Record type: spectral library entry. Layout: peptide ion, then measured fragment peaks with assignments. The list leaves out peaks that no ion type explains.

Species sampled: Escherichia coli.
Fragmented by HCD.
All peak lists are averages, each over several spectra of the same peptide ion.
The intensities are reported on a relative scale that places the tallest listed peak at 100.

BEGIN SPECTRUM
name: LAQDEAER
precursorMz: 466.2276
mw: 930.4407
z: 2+
m/z	RelativeIntensity %	assignment
101.0709	24	immonium Q
102.0547	15	immonium E
112.0872	19	immonium R-NH3
157.1336	33	a2
158.0927	29	y1-NH3
175.1190	100	y1
185.1282	15	b2
365.1612	17	y6-H2O(2+)
375.1995	21	y3
504.2420	37	y4
619.2697	38	y5
730.3032	17	y6-NH3
747.3273	32	y6
818.3615	35	y7
END SPECTRUM
Assignment confidence: firm

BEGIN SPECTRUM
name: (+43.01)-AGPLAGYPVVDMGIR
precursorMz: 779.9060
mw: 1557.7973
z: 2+
m/z	RelativeIntensity %	assignment
127.0870	4	internal GP-CO
136.0760	7	immonium Y
155.0818	11	internal GP
169.1338	5	internal PV-CO
175.1193	11	y1
183.1496	23	internal PL-CO
197.1288	6	internal PV
211.1445	14	internal PL
241.1298	4	a3
268.1658	12	internal GPL
269.1249	42	b3
282.1815	7	internal PLA
339.2032	20	internal GPLA
345.2250	3	y3
411.2246	3	internal PVVD
453.2463	14	b5
476.2657	30	y4
510.2670	11	b6
591.2917	6	y5
690.3602	4	y6
886.4823	96	y8
1049.5457	18	y9
1106.5673	100	y10
1177.6049	30	y11
1290.6876	4	y12
END SPECTRUM
Assignment confidence: firm

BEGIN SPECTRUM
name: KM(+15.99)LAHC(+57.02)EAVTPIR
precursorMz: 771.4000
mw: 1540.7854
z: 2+
m/z	RelativeIntensity %	assignment
110.0713	100	immonium H
143.1180	6	internal AV-CO
158.0923	5	y1-NH3
171.1131	6	internal AV
175.1191	39	y1
181.1088	10	internal AH-CO
183.1496	13	internal PI-CO
209.1040	12	internal AH
211.1439	11	internal PI
271.1773	4	y2-NH3
298.0975	10	internal HC(+57.02)
361.1188	7	internal C(+57.02)EA
368.2297	22	y3-NH3
385.2558	16	y3
469.2776	6	y4-NH3
486.3042	12	y4
541.7750	25	y9(2+)
585.3742	10	y5
656.4098	25	y6
785.4519	36	y7
945.4825	84	y8
1082.5417	17	y9
1153.5822	9	y10
END SPECTRUM
Assignment confidence: firm

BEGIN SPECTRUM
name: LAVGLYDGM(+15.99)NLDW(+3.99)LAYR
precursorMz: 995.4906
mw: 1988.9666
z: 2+
m/z	RelativeIntensity %	assignment
129.1022	14	internal VG-CO
136.0758	57	immonium Y
157.0971	6	internal VG
157.1335	25	a2
175.1192	57	y1
185.1286	77	b2
249.1598	11	internal LY-CO
270.1812	33	internal VGL
277.1543	7	internal LY
279.0978	7	internal YD
284.1965	33	b3
313.2232	37	a4
334.1759	12	internal GLY
338.1819	47	y2
341.2184	74	b4
392.1857	7	internal LYD
409.2199	84	y3
426.3078	45	a5
454.3015	25	b5
522.3040	32	y4
695.3471	14	y5-NH3
712.3777	70	y5
736.8404	10	y12-CH4SO(2+)
768.8434	30	y12(2+)
827.4035	73	y6
903.4280	14	y15(2+)
940.4876	25	y7
963.4933	23	parent-CH4SO(2+)
986.9846	16	parent-NH3(2+)
1037.5038	8	y8-NH3
1054.5297	49	y8
1137.5634	13	y9-CH4SO
1194.5886	52	y10-CH4SO
1201.5699	15	y9
1258.5865	60	y10
1309.6169	67	y11-CH4SO
1373.6161	100	y11
1472.6788	63	y12-CH4SO
1536.6824	75	y12
1642.7833	21	y14-CH4SO
1706.7789	27	y14
END SPECTRUM
Assignment confidence: firm

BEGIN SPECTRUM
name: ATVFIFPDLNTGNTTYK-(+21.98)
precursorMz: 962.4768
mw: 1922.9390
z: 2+
m/z	RelativeIntensity %	assignment
120.0809	35	immonium F
136.0759	19	immonium Y
145.0975	7	a2
155.0817	12	b2-H2O
173.0922	20	b2
183.1130	5	internal TV-H2O
200.1392	13	internal LN-CO
201.1238	9	internal TV
219.1493	13	internal VF-CO
228.1343	18	internal LN
247.1444	19	internal VF
254.1501	100	b3-H2O
272.1603	34	b3
348.1921	9	internal TVF
391.2347	20	a4
401.2194	7	b4-H2O
419.2296	19	b4
623.2922	5	y11(2+)
920.4045	6	y8
1033.4917	28	y9
1227.5614	6	y11-H2O
1245.5724	47	y11
1375.6177	5	y12-NH3
1392.6405	33	y12
1505.7205	17	y13
1652.7876	10	y14
END SPECTRUM
Assignment confidence: firm